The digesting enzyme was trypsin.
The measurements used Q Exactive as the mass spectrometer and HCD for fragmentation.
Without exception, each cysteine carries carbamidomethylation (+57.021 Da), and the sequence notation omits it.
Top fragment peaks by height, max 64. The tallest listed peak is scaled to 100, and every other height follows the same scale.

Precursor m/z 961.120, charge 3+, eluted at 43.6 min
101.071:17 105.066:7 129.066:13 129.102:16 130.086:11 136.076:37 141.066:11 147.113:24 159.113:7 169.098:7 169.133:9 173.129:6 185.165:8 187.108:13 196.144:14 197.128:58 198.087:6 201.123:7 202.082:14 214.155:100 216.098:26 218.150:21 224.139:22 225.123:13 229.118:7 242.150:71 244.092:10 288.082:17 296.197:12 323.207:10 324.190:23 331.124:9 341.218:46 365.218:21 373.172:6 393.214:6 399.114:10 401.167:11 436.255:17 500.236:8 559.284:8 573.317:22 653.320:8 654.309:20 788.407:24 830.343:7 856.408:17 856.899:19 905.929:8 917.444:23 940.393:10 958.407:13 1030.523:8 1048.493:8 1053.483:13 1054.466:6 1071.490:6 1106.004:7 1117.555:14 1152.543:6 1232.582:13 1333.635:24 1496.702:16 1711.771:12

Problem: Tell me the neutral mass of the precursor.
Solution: 2880.338 Da, found by subtracting 1.00728 from the m/z and multiplying the difference by 3.

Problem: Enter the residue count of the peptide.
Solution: Number of residues: 26.

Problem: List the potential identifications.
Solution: QLVSNEN(deam)GDLVSQYTDSLESQHAFAK [secure, 98%]

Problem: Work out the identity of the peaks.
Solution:
- 101.071: a1
- 129.102: y1-H2O
- 130.086: y1-NH3
- 136.076: Imm-Y
- 147.113: y1
- 159.113: internal VS-CO
- 169.098: internal VS-H2O
- 187.108: internal VS
- 198.087: internal SQ-H2O
- 201.123: y2-NH3
- 202.082: internal SN
- 214.155: a2
- 216.098: internal SQ
- 218.150: y2
- 224.139: b2-H2O
- 225.123: b2-NH3
- 229.118: internal DL
- 242.150: b2
- 244.092: internal NE
- 288.082: internal N(deam)GD
- 323.207: b3-H2O
- 324.190: b3-NH3
- 331.124: internal SNE
- 341.218: b3
- 365.218: y3
- 401.167: internal N(deam)GDL
- 436.255: y4
- 559.284: y10++
- 573.317: y5
- 653.320: b6-H2O
- 654.309: b6-NH3
- 788.407: y7
- 856.408: y15++
- 905.929: y16++
- 917.444: y8
- 940.393: b9-H2O
- 958.407: b9
- 1030.523: y9
- 1048.493: y19++
- 1053.483: b10-H2O
- 1054.466: b10-NH3
- 1071.490: b10
- 1106.004: y20++
- 1117.555: y10
- 1152.543: b11-H2O
- 1232.582: y11
- 1333.635: y12
- 1496.702: y13
- 1711.771: y15